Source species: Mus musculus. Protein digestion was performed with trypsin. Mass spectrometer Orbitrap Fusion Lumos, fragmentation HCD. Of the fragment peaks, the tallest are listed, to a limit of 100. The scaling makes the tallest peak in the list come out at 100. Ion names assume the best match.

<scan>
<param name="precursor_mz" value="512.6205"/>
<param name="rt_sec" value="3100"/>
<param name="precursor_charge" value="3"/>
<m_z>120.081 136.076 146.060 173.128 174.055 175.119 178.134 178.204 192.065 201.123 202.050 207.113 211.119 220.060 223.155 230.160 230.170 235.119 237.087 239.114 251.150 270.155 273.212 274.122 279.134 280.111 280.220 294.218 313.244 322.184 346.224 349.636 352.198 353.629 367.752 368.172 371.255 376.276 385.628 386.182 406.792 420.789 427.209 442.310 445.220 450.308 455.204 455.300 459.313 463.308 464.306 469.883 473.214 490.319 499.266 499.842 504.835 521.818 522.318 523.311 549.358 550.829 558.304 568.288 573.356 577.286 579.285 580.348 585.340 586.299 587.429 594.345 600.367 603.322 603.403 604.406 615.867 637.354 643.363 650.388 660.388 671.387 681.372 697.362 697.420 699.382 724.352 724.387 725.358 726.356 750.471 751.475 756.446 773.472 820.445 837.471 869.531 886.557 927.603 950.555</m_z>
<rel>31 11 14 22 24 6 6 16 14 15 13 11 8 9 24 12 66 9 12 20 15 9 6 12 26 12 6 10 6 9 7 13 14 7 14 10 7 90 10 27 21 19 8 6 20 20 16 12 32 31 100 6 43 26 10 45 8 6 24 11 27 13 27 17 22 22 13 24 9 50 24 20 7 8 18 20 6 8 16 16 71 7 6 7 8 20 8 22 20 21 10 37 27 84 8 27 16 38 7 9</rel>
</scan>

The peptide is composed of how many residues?
The peptide is 11 residues long.

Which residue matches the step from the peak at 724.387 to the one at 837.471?
The step is 113.084; leucine or isoleucine (L/I) has residue mass 113.084 and matches it.

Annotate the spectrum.
376.276 → y1
523.311 → y2
637.354 → y3
724.387 → y4
837.471 → y5
950.555 → y6
201.123 → b2
586.299 → b5
699.382 → b6
459.313 → y2-CH4SO
573.356 → y3-CH4SO
660.388 → y4-CH4SO
773.472 → y5-CH4SO
820.445 → y5-NH3
886.557 → y6-CH4SO
568.288 → b5-H2O
681.372 → b6-H2O
173.128 → a2
558.304 → a5
671.387 → a6
120.081 → immonium F
230.170 → intact tag

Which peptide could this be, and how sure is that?
ISFTHIISNM(+15.99)K(+229.16)
Probability correct: 99%

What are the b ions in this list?
b2, b5 and b6.